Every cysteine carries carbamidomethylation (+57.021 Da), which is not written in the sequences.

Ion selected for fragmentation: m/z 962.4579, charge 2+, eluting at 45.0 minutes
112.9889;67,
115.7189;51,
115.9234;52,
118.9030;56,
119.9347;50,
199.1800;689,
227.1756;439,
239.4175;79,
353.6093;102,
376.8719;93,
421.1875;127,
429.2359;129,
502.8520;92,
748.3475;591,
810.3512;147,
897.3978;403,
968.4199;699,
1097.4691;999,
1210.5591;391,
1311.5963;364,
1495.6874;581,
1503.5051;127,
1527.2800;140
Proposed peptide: LLSDPSTIEASNFQMDR, confident
Mods: none; Molecular formula: C81H130N22O30S; Theoretical neutral mass: 1922.9044 Da; Precursor mass error: -1.6 ppm; Protein match: Inactive pancreatic lipase-related protein 1 (PNLIPRP1, P54315); Location: 71-87; Organism: Homo sapiens; Measured neutral mass: 1922.901 Da; Order not fixed by the main ion series: S3-D4, P5-S6, N12-Q14, M15-R17
Annotation:
mz,ion
1097.4691,y(9)
968.4199,y(8)
199.1800,a(2)
748.3475,y(13)++
1495.6874,y(13)
227.1756,b(2)
897.3978,y(7)
1210.5591,y(10)
1311.5963,y(11)
810.3512,y(6)
429.2359,b(4)
421.1875,y(3)

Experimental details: The material is from Homo sapiens. The fragmentation method was HCD.